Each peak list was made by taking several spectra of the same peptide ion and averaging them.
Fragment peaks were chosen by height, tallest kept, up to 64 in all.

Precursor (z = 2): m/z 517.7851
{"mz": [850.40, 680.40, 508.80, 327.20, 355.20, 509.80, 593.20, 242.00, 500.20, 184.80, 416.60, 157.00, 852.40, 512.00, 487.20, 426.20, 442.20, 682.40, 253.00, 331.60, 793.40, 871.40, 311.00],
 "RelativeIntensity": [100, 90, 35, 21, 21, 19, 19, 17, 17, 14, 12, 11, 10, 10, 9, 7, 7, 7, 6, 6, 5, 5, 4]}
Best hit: AIGLSNFNAK
ID confidence: 90%
Mods: none
Calculated monoisotopic mass: 1033.5556 Da
Explained intensity: 79%
Protein's organism: Danio rerio
Order not fixed by the main ion series: A1-I2, N6-K10
Ion assignments:
y8: 850.40
y6: 680.40
precursor-H2O^2: 508.80
a4: 327.20
b4: 355.20
y5: 593.20
b3: 242.00
y8-H2O^2: 416.60
a2: 157.00
y8^2: 426.20
b5: 442.20
y6-H2O^2: 331.60
y7: 793.40
b9-NH3: 871.40

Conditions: Organism: Danio rerio. Fragmented using CID. Fragment tolerance: 0.5 m/z.